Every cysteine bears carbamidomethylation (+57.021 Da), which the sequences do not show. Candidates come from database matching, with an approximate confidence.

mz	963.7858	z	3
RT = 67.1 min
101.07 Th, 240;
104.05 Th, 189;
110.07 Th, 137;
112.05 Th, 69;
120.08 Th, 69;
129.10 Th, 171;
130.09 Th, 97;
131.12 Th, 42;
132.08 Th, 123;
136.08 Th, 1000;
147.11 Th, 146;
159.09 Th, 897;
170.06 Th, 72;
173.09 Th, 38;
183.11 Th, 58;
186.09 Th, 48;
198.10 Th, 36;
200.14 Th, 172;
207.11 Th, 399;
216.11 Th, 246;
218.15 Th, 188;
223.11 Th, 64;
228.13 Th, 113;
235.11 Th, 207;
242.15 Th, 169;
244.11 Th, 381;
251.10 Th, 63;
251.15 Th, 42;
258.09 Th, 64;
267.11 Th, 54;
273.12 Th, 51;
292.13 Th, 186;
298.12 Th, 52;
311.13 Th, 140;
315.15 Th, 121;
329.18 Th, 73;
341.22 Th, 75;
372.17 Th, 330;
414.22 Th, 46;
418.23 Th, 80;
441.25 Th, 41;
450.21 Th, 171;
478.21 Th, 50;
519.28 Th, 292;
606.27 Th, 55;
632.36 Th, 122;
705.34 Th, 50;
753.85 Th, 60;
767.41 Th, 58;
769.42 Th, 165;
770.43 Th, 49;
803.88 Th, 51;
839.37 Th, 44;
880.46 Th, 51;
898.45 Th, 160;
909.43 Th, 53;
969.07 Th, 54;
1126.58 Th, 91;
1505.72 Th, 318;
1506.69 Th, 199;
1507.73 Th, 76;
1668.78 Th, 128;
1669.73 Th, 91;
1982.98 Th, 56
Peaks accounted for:
ion	m/z
imm. Y	136.08
imm. W	159.09
a2	207.11
int. GW	244.11
int. GWQ	372.17
y13	1505.72
y5	519.28
int. GW-CO	216.11
imm. Q	101.07
b2	235.11
imm. M	104.05
y2	218.15
b3	292.13
y2-H2O	200.14
a4	450.21
y1-H2O	129.10
int. LQ	242.15
y7	769.42
y1	147.11
imm. H	110.07
y14	1668.78
y6	632.36
int. WQ	315.15
int. QV	228.13
y1-NH3	130.09
y10	1126.58
y4	418.23
int. QVL	341.22
y3-H2O	329.18
int. YS-CO	223.11
int. YS	251.10
b5	606.27
y8-H2O	880.46
b4	478.21
b6	705.34
int. QG	186.09
int. WQV	414.22
int. HL	251.15
int. TA	173.09
Possible peptides:
1. AYGWQVLQGSMYSYEDIEHLTAEAK (prob. 99%)
Monoisotopic mass: 2888.3327 Da | Precursor mass error: +1.0 ppm | Share of listed intensity explained: 80% | Bonds covered: 14 of 24 | Protein match: Transketolase (tkt, S6A4J8) | Measured neutral mass: 2888.336 Da | Stretches of unproven order: A1-Y2, L7-M11, S13-E15, D16-E18, A22-E23

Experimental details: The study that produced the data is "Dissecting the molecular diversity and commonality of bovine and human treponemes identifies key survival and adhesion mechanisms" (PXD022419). Sample conditions: organism: Treponema pedis; material: cell pellet. The protease here was trypsin. Spectra from Q Exactive.